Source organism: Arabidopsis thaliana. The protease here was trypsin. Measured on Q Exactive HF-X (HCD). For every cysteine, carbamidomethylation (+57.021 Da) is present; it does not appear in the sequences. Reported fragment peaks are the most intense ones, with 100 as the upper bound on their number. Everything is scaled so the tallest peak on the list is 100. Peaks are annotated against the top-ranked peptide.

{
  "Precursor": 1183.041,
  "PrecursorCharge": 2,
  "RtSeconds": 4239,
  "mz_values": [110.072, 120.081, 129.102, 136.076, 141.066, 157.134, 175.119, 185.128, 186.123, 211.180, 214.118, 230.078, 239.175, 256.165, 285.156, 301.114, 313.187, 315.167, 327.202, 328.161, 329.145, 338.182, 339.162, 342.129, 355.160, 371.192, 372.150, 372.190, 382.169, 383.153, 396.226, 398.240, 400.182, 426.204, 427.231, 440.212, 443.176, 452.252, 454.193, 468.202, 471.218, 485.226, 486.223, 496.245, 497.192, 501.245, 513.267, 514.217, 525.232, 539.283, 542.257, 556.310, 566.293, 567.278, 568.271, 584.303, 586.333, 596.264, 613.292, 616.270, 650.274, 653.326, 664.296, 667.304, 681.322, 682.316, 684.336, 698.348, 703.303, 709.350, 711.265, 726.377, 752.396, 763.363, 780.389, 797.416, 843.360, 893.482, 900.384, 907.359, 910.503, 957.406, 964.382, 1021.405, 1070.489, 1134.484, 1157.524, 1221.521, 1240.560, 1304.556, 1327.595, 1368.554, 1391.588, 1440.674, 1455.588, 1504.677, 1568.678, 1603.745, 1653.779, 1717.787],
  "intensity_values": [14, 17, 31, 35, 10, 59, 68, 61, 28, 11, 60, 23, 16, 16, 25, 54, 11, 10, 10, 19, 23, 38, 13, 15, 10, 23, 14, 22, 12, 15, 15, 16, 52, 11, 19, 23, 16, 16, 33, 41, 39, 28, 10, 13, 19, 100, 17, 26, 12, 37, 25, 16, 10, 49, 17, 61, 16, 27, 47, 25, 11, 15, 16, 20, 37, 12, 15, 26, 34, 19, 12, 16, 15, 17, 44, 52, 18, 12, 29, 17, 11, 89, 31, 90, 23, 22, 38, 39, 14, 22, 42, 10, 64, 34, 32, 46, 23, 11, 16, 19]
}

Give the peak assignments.
175.12 y1
338.18 y2
501.25 y3
616.27 y4
703.30 y5
907.36 y7
964.38 y8
1021.41 y9
1134.48 y10
1221.52 y11
1368.55 y12
1455.59 y13
1568.68 y14
185.13 b2
256.17 b3
371.19 b4
584.30 b6
698.35 b7
797.42 b8
910.50 b9
843.36 y7-CH4SO
900.38 y8-CH4SO
957.41 y9-CH4SO
1070.49 y10-CH4SO
1157.52 y11-CH4SO
1304.56 y12-CH4SO
1391.59 y13-CH4SO
1504.68 y14-CH4SO
1603.75 y15-CH4SO
1717.79 y16-CH4SO
566.29 b6-H2O
567.28 b6-NH3
681.32 b7-NH3
780.39 b8-NH3
157.13 a2
556.31 a6
186.12 int(NV-CO)
214.12 int(NV)
230.08 int(DN)
285.16 int(LGGG)
301.11 int(ADN)
313.19 int(VNV)
315.17 int(SLGG)
327.20 int(NVL)
328.16 int(NVN)
329.15 int(DNV)
400.18 int(ADNV)
427.23 int(NVNV)
136.08 imm(Y)

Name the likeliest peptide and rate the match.
AIADNVNVLSM(ox)SLGGGM(ox)SDYYR (prob. 0.99)

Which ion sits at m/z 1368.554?
Ion y12 is the peak at m/z 1368.554: the last 12 residues (MSLGGGMSDYYR), charge 1+.